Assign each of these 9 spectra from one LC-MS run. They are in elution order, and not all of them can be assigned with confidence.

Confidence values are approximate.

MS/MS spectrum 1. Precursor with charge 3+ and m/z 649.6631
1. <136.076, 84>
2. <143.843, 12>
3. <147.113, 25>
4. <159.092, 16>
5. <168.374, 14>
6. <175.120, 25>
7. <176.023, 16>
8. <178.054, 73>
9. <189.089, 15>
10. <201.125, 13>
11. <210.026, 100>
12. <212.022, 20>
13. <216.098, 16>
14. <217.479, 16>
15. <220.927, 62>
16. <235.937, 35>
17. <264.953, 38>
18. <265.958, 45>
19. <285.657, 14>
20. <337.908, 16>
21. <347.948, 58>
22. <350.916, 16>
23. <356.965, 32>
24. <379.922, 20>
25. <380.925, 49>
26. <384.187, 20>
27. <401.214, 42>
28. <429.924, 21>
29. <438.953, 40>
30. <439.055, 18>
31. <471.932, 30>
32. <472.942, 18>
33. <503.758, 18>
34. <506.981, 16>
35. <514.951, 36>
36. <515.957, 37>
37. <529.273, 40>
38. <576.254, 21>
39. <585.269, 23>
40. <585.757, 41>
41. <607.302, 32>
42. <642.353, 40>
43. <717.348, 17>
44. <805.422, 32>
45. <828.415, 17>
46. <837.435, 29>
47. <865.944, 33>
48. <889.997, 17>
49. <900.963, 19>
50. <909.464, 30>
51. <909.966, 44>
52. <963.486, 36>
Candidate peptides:
- GASGPERTQVGTYLQPER at M+1: confident, 99%
Peak annotations: y1 175.120, y3 401.214, y4 529.273, y5 642.353, y6 805.422, y8 963.486, y14^2+ 837.435, y15^2+ 865.944, y16^2+ 909.464, b3 216.098, y3-NH3 384.187, imm Y 136.076, y16^2+ isotope 909.966

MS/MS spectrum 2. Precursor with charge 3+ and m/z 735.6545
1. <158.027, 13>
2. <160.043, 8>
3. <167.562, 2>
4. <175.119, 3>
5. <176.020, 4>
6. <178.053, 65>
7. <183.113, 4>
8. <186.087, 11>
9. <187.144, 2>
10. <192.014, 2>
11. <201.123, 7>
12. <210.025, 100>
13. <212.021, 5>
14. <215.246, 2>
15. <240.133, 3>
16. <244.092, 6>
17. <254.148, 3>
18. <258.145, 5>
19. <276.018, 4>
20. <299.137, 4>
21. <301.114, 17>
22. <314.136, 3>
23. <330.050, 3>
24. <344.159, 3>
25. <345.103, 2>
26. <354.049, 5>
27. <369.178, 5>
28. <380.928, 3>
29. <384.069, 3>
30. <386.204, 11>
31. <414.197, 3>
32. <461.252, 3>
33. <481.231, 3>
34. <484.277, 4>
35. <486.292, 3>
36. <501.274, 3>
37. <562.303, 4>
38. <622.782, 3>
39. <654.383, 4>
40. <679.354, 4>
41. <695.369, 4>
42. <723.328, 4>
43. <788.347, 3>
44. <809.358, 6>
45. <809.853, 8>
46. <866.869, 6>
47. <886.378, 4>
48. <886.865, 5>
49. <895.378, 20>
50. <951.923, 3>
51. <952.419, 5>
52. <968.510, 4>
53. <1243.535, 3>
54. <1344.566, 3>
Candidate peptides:
- GGADLGN[Deamidated]GDTTC[Carbamidomethyl]DSYRTWQK at M+2: fairly confident, 90%
Peak annotations: y3 461.252, y4 562.303, y7 968.510, y9 1243.535, y11^2+ 723.328, y13^2+ 809.358, y14^2+ 866.869, y15^2+ 895.378, y16^2+ 951.923, b3 186.087, b4 301.114, b5 414.197, y2-NH3 258.145, y15-H2O^2+ 886.378, y15-NH3^2+ 886.865, a5 386.204, internal GAD 244.092, internal GN[Deamidated]GD 345.103, y13^2+ isotope 809.853, y16^2+ isotope 952.419

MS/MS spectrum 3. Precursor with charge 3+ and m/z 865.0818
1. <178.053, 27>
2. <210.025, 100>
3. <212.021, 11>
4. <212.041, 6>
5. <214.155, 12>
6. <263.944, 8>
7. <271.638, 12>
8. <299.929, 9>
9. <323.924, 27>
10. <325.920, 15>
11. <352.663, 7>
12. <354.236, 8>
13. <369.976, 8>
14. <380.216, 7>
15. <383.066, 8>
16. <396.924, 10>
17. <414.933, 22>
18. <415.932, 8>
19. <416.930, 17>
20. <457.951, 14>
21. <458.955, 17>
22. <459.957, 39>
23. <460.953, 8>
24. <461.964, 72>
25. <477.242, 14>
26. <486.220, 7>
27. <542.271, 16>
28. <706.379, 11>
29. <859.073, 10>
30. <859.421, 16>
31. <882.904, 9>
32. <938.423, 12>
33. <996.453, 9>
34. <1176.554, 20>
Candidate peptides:
- QLSSSVVQEEN[Deamidated]GNASDQITKGASSR: tentative, 40%
- QLSSSVVQEENGN[Deamidated]ASDQITKGASSR: doubtful, 10%
Peak annotations for the first candidate: y5 477.242, y7 706.379, y17^2+ 882.904, y19^2+ 996.453, y23^2+ 1176.554, y18-NH3^2+ 938.423, b5-NH3 486.220, a2 214.155, p-H2O^3+ 859.073, p-NH3^3+ 859.421

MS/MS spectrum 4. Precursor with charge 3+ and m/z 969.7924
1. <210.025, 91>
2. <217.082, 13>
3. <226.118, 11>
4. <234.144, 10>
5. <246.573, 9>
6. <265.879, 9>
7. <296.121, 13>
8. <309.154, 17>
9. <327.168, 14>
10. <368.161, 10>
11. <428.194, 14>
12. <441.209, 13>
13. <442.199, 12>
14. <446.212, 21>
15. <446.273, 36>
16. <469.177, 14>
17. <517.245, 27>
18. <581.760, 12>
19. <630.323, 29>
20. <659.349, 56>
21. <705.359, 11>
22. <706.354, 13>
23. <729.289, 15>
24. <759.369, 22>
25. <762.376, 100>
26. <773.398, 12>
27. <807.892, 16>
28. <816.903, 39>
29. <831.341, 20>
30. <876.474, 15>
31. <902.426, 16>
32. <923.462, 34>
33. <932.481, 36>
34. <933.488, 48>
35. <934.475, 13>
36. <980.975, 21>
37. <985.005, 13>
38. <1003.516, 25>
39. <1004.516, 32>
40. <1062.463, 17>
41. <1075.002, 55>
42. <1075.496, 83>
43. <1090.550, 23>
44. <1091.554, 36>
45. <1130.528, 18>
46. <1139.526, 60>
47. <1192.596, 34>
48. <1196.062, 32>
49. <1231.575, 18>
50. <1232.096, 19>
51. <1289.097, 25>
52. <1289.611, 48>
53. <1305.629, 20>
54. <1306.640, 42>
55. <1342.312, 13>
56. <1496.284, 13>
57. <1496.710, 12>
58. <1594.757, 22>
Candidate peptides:
- AMKDAIEGMN[Deamidated]GQDLDGRSITVNEAQSR: fairly confident, 90%
Peak annotations: y12^2+ 659.349, y14^2+ 773.398, y17^2+ 923.462, y18^2+ 980.975, y20^2+ 1075.002, y21^2+ 1139.526, y22^2+ 1196.062, y23^2+ 1231.575, y24^2+ 1289.097, b4 446.212, b5 517.245, b6 630.323, b7 759.369, b10 1062.463, y21-H2O^2+ 1130.528, b4-H2O 428.194, y20^2+ isotope 1075.496

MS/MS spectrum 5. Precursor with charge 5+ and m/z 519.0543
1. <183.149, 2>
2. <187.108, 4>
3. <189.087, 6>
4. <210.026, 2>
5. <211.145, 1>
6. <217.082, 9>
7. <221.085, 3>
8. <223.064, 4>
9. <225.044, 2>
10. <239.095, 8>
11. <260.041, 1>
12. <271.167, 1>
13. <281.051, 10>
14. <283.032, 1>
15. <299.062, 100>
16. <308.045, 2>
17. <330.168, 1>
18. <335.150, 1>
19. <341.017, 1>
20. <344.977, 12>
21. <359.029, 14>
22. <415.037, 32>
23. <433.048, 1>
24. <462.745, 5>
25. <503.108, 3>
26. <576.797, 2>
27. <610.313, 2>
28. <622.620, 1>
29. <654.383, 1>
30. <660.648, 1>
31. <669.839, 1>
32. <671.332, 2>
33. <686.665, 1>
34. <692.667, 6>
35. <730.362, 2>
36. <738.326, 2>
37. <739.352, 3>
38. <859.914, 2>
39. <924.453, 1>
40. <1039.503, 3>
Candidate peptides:
- SVSELPIM[Oxidation]HQDWLN[Deamidated]GKEFKC[Carbamidomethyl]R: leaning, 80%
Peak annotations: y2 335.150, y4 610.313, y5 739.352, y7^2+ 462.745, y8 1039.503, y9^2+ 576.797, y10^2+ 669.839, y13^2+ 859.914, y14^3+ 622.620, y16^3+ 692.667, y17^3+ 730.362, b2 187.108

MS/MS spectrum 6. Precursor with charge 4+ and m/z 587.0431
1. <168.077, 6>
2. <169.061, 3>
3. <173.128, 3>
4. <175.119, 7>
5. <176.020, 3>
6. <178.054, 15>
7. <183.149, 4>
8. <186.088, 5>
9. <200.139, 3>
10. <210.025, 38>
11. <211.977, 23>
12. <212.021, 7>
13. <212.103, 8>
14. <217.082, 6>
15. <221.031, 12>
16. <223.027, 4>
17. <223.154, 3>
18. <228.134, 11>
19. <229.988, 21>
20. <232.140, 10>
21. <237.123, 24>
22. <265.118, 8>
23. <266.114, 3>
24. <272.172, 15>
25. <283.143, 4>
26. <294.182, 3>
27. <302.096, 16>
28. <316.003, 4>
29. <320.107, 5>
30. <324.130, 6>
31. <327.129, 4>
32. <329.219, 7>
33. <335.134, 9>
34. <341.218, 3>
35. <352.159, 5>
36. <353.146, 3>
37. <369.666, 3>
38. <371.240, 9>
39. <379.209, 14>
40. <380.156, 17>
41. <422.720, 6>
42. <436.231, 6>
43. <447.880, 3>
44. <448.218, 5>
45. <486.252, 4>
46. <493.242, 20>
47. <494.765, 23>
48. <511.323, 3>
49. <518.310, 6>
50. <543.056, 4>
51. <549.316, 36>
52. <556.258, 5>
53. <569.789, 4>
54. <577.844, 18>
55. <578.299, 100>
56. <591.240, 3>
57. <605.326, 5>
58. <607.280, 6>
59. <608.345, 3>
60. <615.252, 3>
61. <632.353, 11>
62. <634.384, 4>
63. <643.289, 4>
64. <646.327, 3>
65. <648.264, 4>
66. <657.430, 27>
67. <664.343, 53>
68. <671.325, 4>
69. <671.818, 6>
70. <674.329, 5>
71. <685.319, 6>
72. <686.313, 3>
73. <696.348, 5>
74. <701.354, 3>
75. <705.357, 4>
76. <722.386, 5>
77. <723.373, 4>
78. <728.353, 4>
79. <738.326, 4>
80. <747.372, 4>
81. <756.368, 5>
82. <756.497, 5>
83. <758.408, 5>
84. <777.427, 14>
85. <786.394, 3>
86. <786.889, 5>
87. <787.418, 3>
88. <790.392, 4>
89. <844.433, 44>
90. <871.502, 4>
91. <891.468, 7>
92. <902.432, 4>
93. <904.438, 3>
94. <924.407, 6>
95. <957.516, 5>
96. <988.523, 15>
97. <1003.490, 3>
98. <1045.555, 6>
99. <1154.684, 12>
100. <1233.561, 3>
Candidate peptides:
- QGC[Carbamidomethyl]KVSLYQDAHIPDNFVPR at M+1: fairly confident, 95%
Peak annotations: y1 175.119, y2 272.172, y3 371.240, y4 518.310, y5 632.353, y6 747.372, y7 844.433, y7^2+ 422.720, y8 957.516, y13^2+ 786.394, b2 186.088, y12-NH3^2+ 696.348, b2-H2O 168.077, b2-NH3 169.061, b5-NH3 556.258, b6-NH3 643.289, b7-NH3 756.368, b11-NH3 1233.561, b12-H2O^2+ 685.319, b14-H2O^2+ 790.392, y13^2+ isotope 786.889

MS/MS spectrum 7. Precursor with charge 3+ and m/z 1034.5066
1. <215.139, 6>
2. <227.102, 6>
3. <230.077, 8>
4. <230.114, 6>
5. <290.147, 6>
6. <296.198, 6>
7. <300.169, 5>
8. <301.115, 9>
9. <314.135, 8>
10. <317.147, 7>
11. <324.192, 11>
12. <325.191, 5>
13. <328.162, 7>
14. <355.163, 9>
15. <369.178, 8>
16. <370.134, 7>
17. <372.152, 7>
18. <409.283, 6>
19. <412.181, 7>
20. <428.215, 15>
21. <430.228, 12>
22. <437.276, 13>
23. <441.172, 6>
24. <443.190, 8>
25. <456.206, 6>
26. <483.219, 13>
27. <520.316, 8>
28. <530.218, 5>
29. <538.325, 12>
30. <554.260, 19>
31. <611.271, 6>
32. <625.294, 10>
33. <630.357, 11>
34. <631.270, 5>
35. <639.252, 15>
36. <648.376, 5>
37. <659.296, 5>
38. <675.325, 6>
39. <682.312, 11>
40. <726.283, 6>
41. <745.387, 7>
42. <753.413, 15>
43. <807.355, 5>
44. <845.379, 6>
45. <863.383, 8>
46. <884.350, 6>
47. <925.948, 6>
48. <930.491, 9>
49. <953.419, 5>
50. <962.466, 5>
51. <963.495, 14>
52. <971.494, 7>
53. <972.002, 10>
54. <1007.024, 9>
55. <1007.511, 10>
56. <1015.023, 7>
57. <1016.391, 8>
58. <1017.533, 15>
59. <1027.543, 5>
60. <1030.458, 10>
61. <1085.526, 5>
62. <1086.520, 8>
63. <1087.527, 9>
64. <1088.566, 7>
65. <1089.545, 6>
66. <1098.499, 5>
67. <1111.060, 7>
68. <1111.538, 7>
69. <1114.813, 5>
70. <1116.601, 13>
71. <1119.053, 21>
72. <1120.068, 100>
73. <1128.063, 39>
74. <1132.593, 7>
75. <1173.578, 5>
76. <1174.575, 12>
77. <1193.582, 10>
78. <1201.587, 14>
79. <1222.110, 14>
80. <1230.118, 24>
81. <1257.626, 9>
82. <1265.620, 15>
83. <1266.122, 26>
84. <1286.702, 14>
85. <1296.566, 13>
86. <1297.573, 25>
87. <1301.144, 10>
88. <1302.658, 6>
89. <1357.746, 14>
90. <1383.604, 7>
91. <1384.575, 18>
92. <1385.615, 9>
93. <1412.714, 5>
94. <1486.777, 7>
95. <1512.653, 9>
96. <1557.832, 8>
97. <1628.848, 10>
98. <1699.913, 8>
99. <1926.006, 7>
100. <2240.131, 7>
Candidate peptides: none found

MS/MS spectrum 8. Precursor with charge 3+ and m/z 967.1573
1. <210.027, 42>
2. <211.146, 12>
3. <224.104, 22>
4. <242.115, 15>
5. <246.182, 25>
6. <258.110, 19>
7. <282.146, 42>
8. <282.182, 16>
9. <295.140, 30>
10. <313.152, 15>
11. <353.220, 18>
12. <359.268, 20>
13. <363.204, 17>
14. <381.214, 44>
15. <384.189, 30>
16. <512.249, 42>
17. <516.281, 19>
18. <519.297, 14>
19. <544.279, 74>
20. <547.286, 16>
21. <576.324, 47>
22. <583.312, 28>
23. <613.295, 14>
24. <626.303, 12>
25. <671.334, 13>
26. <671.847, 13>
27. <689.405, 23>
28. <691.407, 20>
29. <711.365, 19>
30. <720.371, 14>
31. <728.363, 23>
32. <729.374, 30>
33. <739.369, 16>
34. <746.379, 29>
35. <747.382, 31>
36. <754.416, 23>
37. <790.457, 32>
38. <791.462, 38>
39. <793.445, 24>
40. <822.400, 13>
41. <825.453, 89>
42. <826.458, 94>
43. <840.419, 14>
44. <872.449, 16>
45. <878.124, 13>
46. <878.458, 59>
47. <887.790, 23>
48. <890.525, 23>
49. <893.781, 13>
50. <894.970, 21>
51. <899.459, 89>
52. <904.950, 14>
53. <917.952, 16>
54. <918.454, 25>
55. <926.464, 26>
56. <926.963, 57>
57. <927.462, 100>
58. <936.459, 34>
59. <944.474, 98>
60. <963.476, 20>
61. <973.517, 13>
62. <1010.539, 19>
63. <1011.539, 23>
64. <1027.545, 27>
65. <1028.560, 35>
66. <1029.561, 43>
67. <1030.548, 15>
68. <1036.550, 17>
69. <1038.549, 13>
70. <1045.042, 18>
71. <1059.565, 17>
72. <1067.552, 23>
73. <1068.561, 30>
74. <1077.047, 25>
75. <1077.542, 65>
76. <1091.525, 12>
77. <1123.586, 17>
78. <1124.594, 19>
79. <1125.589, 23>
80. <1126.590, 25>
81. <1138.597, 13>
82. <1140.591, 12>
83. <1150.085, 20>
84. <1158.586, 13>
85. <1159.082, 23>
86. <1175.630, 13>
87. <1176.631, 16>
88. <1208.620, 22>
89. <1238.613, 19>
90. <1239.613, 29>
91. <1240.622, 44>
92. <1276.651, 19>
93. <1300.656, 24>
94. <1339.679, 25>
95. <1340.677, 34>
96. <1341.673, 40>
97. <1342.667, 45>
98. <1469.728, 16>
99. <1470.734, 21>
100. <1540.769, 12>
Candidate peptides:
- TTPPSVYPLAPGSAAQTHSM[Oxidation]VTLGC[Carbamidomethyl]LVK: leaning, 75%
Peak annotations: y2 246.182, y3 359.268, y4 519.297, y5 576.324, y6 689.405, y7 790.457, y9 1036.550, y10 1123.586, y21^2+ 1077.542, y22^2+ 1159.082, y23^2+ 1208.620, y25^2+ 1300.656, b6 583.312, b7 746.379, b10 1027.545, b11 1124.594, b14 1339.679, y19-H2O^2+ 963.476, y21-H2O^2+ 1068.561, y22-H2O^2+ 1150.085, y23-CH4SO^2+ 1176.631, y26-NH3^2+ 1340.677, b3-H2O 282.146, b7-H2O 728.363, internal PGS-H2O 224.104, internal PGS 242.115, internal PLA 282.182, internal APGS 313.152, internal PPSV 381.214, internal PGSAA 384.189, internal PGSAAQ 512.249, internal PPSVY 544.279, b11 isotope 1125.589, b11 2nd isotope 1126.590

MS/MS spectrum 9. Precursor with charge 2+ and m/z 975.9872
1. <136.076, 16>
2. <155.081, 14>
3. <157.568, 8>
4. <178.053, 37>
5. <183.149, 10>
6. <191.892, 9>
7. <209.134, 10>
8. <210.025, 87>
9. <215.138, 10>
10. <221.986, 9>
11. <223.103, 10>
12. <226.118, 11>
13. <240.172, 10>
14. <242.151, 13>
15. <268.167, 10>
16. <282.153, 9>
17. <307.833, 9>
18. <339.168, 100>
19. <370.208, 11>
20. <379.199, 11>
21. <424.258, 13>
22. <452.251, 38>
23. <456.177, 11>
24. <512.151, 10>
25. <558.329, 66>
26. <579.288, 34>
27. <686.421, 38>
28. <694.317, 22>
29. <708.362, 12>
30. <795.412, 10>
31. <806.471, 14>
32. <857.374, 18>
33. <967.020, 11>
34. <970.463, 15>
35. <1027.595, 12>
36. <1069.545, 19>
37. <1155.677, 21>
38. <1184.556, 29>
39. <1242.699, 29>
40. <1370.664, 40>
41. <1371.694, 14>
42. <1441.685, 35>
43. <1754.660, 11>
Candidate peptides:
- LEGPIAWDVLYN[Deamidated]FEQR: confident, 99%
Peak annotations: y4 579.288, y5 694.317, y6 857.374, y7 970.463, y8 1069.545, y9 1184.556, y10 1370.664, y11 1441.685, b4-H2O 379.199, a2 215.138, internal GPI 268.167, imm Y 136.076

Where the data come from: The sample comes from Arabidopsis thaliana. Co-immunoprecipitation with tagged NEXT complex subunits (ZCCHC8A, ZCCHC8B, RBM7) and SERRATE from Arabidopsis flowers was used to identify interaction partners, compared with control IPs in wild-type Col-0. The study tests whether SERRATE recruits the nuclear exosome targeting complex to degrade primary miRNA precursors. Enzyme: trypsin. Instrument | Q Exactive.